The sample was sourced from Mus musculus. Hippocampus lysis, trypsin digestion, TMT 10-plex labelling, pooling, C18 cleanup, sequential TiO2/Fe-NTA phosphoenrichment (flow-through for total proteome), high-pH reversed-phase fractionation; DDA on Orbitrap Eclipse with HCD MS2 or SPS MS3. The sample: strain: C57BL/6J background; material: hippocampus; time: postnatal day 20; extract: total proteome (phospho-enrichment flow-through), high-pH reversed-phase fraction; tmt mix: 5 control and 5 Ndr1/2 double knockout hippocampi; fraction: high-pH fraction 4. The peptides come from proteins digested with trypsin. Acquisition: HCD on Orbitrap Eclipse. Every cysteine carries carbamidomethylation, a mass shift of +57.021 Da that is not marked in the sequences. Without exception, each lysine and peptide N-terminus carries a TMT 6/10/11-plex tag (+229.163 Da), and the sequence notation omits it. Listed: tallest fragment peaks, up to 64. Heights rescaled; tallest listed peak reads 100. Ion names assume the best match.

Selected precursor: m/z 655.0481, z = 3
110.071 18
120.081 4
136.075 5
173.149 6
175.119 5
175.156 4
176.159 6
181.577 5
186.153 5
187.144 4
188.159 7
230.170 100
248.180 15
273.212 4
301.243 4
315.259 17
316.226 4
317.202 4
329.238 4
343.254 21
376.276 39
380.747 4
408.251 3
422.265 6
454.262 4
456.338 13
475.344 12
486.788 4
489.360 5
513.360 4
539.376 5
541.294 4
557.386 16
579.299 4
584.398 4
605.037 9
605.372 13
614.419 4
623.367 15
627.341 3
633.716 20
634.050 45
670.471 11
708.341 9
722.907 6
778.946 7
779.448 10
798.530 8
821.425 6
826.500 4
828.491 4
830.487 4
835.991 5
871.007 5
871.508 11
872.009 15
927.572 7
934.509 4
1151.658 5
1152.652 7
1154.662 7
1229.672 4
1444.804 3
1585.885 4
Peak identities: tag ion = 230.17; a(1) = 315.26; y(3)^2 = 316.23; b(1) = 343.25; y(1) = 376.28; y(4)^2 = 380.75; y(5)-64^2 = 422.27; y(5)^2 = 454.26; b(2) = 456.34; y(2) = 475.34; b(3)-18 = 539.38; b(3) = 557.39; y(3)-17 = 614.42; p-64^3 = 633.72; p-64^3 M+1 = 634.05; b(4) = 670.47; b(5) = 798.53; b(6) = 927.57; y(8)-64 = 1229.67
Proposed sequence: IITLQEEM(ox)ERVK [confident]
Modified residues: oxidation on M8; Molecular formula: C80[13C]8H153N19[15N]2O26S; Matched intensity: 55%; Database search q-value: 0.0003; Source protein: Protein RUFY3 (Rufy3, Q9D394); Location: 306-317